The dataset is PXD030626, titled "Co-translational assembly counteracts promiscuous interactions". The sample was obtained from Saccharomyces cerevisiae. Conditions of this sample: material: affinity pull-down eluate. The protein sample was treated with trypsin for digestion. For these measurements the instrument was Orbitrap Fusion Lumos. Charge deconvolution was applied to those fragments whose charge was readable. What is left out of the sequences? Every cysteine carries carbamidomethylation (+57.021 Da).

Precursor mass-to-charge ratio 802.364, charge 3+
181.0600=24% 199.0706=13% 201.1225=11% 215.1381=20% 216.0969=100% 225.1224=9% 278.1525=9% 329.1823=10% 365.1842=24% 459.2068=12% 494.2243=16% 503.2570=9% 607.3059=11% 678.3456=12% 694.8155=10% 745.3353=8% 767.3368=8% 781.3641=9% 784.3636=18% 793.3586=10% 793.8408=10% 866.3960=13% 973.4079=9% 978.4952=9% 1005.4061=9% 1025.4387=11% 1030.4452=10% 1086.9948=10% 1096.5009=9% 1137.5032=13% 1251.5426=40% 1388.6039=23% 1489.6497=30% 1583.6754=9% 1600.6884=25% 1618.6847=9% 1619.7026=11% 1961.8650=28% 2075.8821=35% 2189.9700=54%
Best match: SQLDTEIETHNNDTEALESMK
Assignment confidence: 0.99
PTMs: none
Elemental formula: C97H157N27O42S
Theoretical neutral mass: 2404.0700 Da
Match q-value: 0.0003
Fragment ions: y2+ (278.1525), y3+ (365.1842), y4+ (494.2243), y5+ (607.3059), y6+ (678.3456), y10+ (1137.5032), y11+ (1251.5426), y12+ (1388.6039), y12++ (694.8155), y13+ (1489.6497), y13++ (745.3353), y14+ (1618.6847), y15++ (866.3960), y17+ (1961.8650), y19+ (2189.9700), b2+ (216.0969), b3+ (329.1823), y14-H2O+ (1600.6884), y18-NH3++ (1030.4452), b2-NH3+ (199.0706), int. LDTE (459.2068)